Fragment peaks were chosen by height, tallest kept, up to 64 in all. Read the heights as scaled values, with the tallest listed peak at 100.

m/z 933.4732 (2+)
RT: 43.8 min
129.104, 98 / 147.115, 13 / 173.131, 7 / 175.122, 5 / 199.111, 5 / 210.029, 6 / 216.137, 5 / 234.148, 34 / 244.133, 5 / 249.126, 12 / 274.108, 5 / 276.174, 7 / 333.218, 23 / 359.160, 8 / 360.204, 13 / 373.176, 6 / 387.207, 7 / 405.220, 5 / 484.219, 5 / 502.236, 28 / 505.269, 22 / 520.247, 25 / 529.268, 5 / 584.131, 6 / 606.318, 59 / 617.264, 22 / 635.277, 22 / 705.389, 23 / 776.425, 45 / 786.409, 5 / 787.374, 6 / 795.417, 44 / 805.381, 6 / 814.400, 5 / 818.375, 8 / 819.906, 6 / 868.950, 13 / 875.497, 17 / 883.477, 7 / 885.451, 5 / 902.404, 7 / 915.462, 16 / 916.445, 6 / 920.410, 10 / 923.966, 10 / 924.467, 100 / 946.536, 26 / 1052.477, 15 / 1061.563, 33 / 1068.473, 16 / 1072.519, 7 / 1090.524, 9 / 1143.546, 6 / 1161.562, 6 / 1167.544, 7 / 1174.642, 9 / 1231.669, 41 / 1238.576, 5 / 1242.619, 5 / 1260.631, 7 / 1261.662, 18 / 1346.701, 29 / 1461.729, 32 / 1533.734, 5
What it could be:
1) EFKDN[Deamidated]GIDAVAVTGDVSK: near certain, 99%
Modifications: deamidation on N5
Calculated mass: 1864.9054 Da
Error: +14.1 ppm
Cleavages seen: 16 of 17
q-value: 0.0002
Order not shown by the fragments: G14-D15
Peak identities:
129.104, 98 y1-H2O+ / 147.115, 13 y1+ / 173.131, 7 none / 175.122, 5 none / 199.111, 5 none / 210.029, 6 none / 216.137, 5 y2-H2O+ / 234.148, 34 y2+ / 244.133, 5 internal-KD / 249.126, 12 a2+ / 274.108, 5 internal-TGD / 276.174, 7 internal-FK / 333.218, 23 y3+ / 359.160, 8 internal-KDN[Deamidated] / 360.204, 13 none / 373.176, 6 internal-VTGD / 387.207, 7 b3-H2O+ / 405.220, 5 b3+ / 484.219, 5 none / 502.236, 28 b4-H2O+ / 505.269, 22 y5+ / 520.247, 25 b4+ / 529.268, 5 none / 584.131, 6 none / 606.318, 59 y6+ / 617.264, 22 b5-H2O+ / 635.277, 22 b5+ / 705.389, 23 y7+ / 776.425, 45 y8+ / 786.409, 5 y16-H2O++ / 787.374, 6 b7-H2O+ / 795.417, 44 y16++ / 805.381, 6 b7+ / 814.400, 5 none / 818.375, 8 none / 819.906, 6 none / 868.950, 13 y17++ / 875.497, 17 y9+ / 883.477, 7 none / 885.451, 5 none / 902.404, 7 b8-H2O+ / 915.462, 16 none / 916.445, 6 none / 920.410, 10 b8+ / 923.966, 10 none / 924.467, 100 precursor-H2O++ / 946.536, 26 y10+ / 1052.477, 15 none / 1061.563, 33 y11+ / 1068.473, 16 none / 1072.519, 7 b10-H2O+ / 1090.524, 9 b10+ / 1143.546, 6 b11-H2O+ / 1161.562, 6 b11+ / 1167.544, 7 none / 1174.642, 9 y12+ / 1231.669, 41 y13+ / 1238.576, 5 none / 1242.619, 5 b12-H2O+ / 1260.631, 7 b12+ / 1261.662, 18 none / 1346.701, 29 y14+ / 1461.729, 32 y15+ / 1533.734, 5 b15+

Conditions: Recorded for this sample: material: bacterial cells; medium: meat simulation medium; time: exponential growth phase. Digestion was done with trypsin. Tandem mass spectra were obtained on Q Exactive HF-X by means of HCD fragmentation.